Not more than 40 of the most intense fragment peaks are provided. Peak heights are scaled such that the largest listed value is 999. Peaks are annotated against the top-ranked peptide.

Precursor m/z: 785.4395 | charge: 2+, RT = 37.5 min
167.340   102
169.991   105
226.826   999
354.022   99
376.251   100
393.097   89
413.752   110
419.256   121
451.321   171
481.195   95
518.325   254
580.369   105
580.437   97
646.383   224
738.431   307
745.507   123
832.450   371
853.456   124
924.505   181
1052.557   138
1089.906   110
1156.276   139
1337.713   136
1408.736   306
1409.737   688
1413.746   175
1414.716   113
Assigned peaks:
419.256  b1
451.321  y1
518.325  b2
580.369  y2
646.383  b3
738.431  y4
832.450  b5
853.456  y5
924.505  y6
1052.557  y7
Best candidate: [TMTpro]-NVQAN[Deamidated]GTEK[TMTpro], near certain
Calculated mass: 1568.8655 Da
Mass error: -0.7 ppm
Share of listed intensity explained: 36%
Bonds covered: 7 of 8
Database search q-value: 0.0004

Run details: Peptides were generated by digestion with trypsin. Analysis was carried out on Orbitrap Fusion Lumos.